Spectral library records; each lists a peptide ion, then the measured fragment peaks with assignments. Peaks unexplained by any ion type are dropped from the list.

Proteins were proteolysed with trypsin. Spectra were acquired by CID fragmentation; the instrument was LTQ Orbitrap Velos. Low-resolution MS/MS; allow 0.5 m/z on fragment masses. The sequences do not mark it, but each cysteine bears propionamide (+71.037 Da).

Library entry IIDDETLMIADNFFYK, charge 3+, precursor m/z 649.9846
'227.17': 3 b2
'310.22': 11 y2
'452.86': 15 y7^2+
'457.26': 13 y3 or b4
'466.39': 16 b8^2+
'509.43': 39 y8^2+
'522.94': 60 b9^2+
'558.46': 42 b10^2+
'574.98': 30 y9^2+
'586.26': 4 b5
'604.39': 10 y4
'605.41': 3 y4 M+1
'669.34': 7 b6-18
'687.37': 11 b6
'688.53': 4 b6 M+1
'718.40': 15 y5
'719.46': 5 y5 M+1
'746.58': 36 y12^2+ or b13^2+
'782.45': 9 b7-18
'800.43': 44 b7
'801.47': 13 b7 M+1
'816.42': 5 y6-17
'819.84': 20 b14^2+
'833.45': 80 y6
'834.46': 34 y6 M+1
'861.65': 20 y14^2+
'886.42': 3 y7-18
'887.50': 8 y7-17
'888.53': 5 y7-17 M+1
'901.70': 27 b15^2+
'904.44': 100 y7
'905.46': 38 y7 M+1
'913.48': 10 b8-18
'914.42': 3 b8-18 M+1
'931.44': 84 b8
'932.48': 31 b8 M+1
'1000.52': 3 y8-17
'1017.54': 26 y8
'1018.55': 13 y8 M+1
'1026.57': 3 b9-18
'1044.50': 25 b9
'1045.53': 8 b9 M+1
'1148.70': 6 y9
'1149.62': 3 y9 M+1
Reliability: 99%

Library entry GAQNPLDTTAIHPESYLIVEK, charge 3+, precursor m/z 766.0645
'608.15': 10 y10^2+
'680.85': 9 y18^3+
'723.58': 21 b14^2+ or y19^3+
'750.61': 9 y13^2+
'801.19': 19 y14^2+
'858.66': 19 y15^2+
'915.19': 8 y16^2+
'963.83': 100 y17^2+
'969.42': 9 b10
'1020.79': 48 y18^2+
Reliability: 99%

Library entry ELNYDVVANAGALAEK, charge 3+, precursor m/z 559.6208
'347.15': 10 y3
'387.28': 21 y8^2+
'422.76': 15 y9^2+
'452.82': 24 b8^2+
'460.31': 13 y4
'472.28': 17 y10^2+
'509.72': 16 b9^2+
'531.40': 30 y5
'532.43': 10 y5 M+1
'536.38': 40 b10-18^2+
'545.30': 67 b10^2+
'588.35': 100 y6
'589.39': 21 y6 M+1
'659.48': 19 y7
'716.38': 28 b6-18
'717.56': 16 b6-18 M+1
'734.22': 25 b6
'773.46': 35 y8
'833.37': 23 b7
'844.52': 19 y9
Reliability: 99%

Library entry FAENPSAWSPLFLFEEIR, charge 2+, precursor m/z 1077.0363
'546.27': 8 y4
'693.43': 21 y5
'694.43': 6 y5 M+1
'700.33': 18 b7-17
'717.34': 10 b7
'718.39': 4 b7 M+1
'806.52': 19 y6
'807.55': 6 y6 M+1
'846.74': 29 y14^2+
'885.45': 7 b8-18
'886.50': 20 b8-17
'887.44': 6 b8-17 M+1
'903.49': 43 b8
'904.53': 12 b8 M+1
'953.53': 13 y7
'954.46': 7 y7 M+1
'968.18': 4 y16^2+
'972.45': 9 b9-18
'973.49': 10 b9-17
'990.50': 22 b9
'991.41': 8 b9 M+1
'1163.67': 86 y9
'1164.71': 52 y9 M+1
'1200.55': 7 b11
'1201.67': 4 b11 M+1
'1250.71': 100 y10
'1251.76': 76 y10 M+1
'1330.70': 4 b12-17
'1347.78': 7 b12
'1348.60': 4 b12 M+1
'1436.83': 72 y11
'1437.83': 52 y11 M+1
'1460.68': 6 b13
'1461.72': 6 b13 M+1
'1507.89': 12 y12
'1508.82': 11 y12 M+1
'1594.91': 5 y13
'1607.97': 4 b14
'1674.04': 5 y14-18
'1691.91': 33 y14
'1692.96': 26 y14 M+1
Reliability: 99%

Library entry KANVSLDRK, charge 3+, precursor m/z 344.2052
'129.11': 5 y1-18
'152.16': 42 y2^2+
'266.28': 11 y4^2+
'303.24': 5 y2
'309.79': 10 y5^2+
'338.64': 24 precursor-18^3+
'359.34': 3 y6^2+
'396.25': 16 b4-17
'397.25': 3 b4-17 M+1
'413.30': 8 b4
'416.39': 14 y7^2+
'418.26': 29 y3
'419.27': 5 y3 M+1
'443.13': 17 b8^2+ or y8-18^2+
'451.90': 100 y8^2+
'482.31': 4 b5-18
'483.28': 9 b5-17
'500.30': 4 b5
'531.39': 27 y4
'532.37': 6 y4 M+1
'618.40': 6 y5
'711.39': 13 b7-17
'712.40': 3 b7-17 M+1
'728.45': 6 b7
'729.44': 2 b7 M+1
Reliability: 99%

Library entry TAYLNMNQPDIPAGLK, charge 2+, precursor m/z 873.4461
'485.29': 75 y5
'486.31': 14 y5 M+1
'598.37': 10 y6
'676.33': 5 b6-18
'677.32': 6 b6-17
'694.42': 8 b6
'787.64': 26 y14^2+
'790.42': 6 b7-18
'791.43': 7 b7-17
'810.51': 100 y8
'811.53': 29 y8 M+1
'918.51': 7 b8-18
'919.42': 26 b8-17
'920.42': 12 b8-17 M+1
'936.45': 30 b8
'937.44': 11 b8 M+1
'938.54': 16 y9
'939.60': 5 y9 M+1
'1052.61': 26 y10
'1053.62': 12 y10 M+1
'1148.56': 4 b10
'1183.63': 14 y11
'1184.73': 5 y11 M+1
'1243.52': 7 b11-18
'1244.59': 29 b11-17
'1245.57': 13 b11-17 M+1
'1261.62': 58 b11
'1262.60': 34 b11 M+1
'1297.72': 16 y12
'1298.67': 13 y12 M+1
'1599.84': 5 b15
Reliability: 99%